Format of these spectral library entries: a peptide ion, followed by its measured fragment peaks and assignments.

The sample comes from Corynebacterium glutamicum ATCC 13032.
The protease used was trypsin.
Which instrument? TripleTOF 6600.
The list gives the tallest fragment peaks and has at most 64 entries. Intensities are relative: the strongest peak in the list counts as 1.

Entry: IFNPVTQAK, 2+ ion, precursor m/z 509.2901
102.0561 | 0.080;
110.0767 | 0.101;
120.0824 | 1.000 <F immonium>;
129.1060 | 0.261;
130.0791 | 0.115;
136.0712 | 0.225;
143.1129 | 0.103;
155.0842 | 0.085;
157.0975 | 0.117;
167.0910 | 0.080;
169.1370 | 0.193;
173.1270 | 0.080;
175.1200 | 0.096;
185.1084 | 0.110;
195.0807 | 0.129;
197.1297 | 0.242;
200.1212 | 0.121;
206.1313 | 0.080;
218.1492 | 0.169 <y2>;
227.0958 | 0.095;
230.1156 | 0.161;
233.1688 | 0.550 <a2>;
252.1416 | 0.079;
261.1575 | 0.096 <b2>;
262.1206 | 0.193;
266.1283 | 0.133;
280.1573 | 0.199;
284.1511 | 0.127;
294.1464 | 0.096;
298.1794 | 0.080 <int. PVT>;
301.1542 | 0.129 <int. TQA>;
311.1677 | 0.209;
320.8567 | 0.083;
328.1875 | 0.112;
329.1895 | 0.129;
334.8634 | 0.078;
346.2126 | 0.110 <y3>;
368.1982 | 0.080;
376.8598 | 0.085;
381.2021 | 0.101;
394.2059 | 0.202;
400.1950 | 0.081;
408.2302 | 0.081;
426.2397 | 0.175 <int. PVTQ>;
430.2287 | 0.078 <y4-17>;
434.1959 | 0.095;
436.8100 | 0.374;
440.1846 | 0.078;
447.2581 | 0.498 <y4>;
454.8157 | 0.261;
460.2405 | 0.076;
469.2625 | 0.085;
485.2632 | 0.078;
497.2350 | 0.080;
522.2202 | 0.079;
546.3435 | 0.097;
553.2331 | 0.094;
556.3127 | 0.081;
643.3839 | 0.321 <y6>;
677.2983 | 0.085;
679.3874 | 0.099;
723.3873 | 0.112;
751.3578 | 0.080;
758.4081 | 0.089
Assignment confidence: high, 98%